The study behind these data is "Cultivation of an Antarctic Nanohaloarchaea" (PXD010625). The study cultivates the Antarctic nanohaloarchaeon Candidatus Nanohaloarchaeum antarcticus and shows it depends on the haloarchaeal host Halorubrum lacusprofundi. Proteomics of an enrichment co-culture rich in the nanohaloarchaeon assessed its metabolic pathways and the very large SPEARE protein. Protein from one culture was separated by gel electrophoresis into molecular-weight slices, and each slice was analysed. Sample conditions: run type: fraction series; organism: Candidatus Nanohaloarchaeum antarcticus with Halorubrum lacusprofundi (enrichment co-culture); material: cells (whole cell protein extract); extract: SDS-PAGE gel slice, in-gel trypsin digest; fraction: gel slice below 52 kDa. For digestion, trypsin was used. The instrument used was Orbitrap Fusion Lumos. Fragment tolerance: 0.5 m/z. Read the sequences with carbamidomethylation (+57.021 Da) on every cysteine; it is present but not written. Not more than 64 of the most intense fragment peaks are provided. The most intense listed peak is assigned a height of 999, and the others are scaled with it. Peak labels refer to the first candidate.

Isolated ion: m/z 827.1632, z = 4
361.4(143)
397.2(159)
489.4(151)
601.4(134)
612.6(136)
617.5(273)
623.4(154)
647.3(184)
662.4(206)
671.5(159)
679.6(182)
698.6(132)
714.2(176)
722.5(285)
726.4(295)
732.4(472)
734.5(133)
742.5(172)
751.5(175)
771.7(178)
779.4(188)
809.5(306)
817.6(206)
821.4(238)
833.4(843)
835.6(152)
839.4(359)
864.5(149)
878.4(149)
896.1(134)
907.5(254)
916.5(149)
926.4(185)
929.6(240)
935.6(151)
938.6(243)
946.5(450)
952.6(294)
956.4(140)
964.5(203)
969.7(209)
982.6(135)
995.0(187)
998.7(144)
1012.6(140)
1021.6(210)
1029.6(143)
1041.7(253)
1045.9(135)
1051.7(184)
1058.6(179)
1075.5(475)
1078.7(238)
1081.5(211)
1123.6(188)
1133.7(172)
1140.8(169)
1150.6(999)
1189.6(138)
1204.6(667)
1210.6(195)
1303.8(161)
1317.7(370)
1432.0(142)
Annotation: 361.4 y3 +SVR, 489.4 y4 +Q, 617.5 y5 +Q, 732.4 y6 +D, 833.4 y7 +T, 946.5 y8 +I, 1075.5 y9 +E, 1204.6 y10 +E, 1317.7 y11 +I, 1078.7 y19(2+), 623.4 b6, 722.5 b7 +V, 779.4 b8 +G, 907.5 b9 +Q, 964.5 b10 +G, 1021.6 b11 +G, 1150.6 b12 +E, 809.5 b17(2+), 995.0 b20(2+) +EEI, 1051.7 b21(2+) +I, 1058.6 y9-NH3
Peptide candidates:
1. VVVHMGVGQGGEPLADAEEIIEEITDQQSVR [99%]
PTMs: none | Theoretical neutral mass: 3304.6245 Da | Precursor error: -0.3 ppm | Share of listed intensity explained: 48% | Bond coverage: 17 of 30 | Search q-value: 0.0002 | Observed mass: 3304.624 Da | Order not shown by the fragments: V1-G6, P13-A17, E18-I20, S29-R31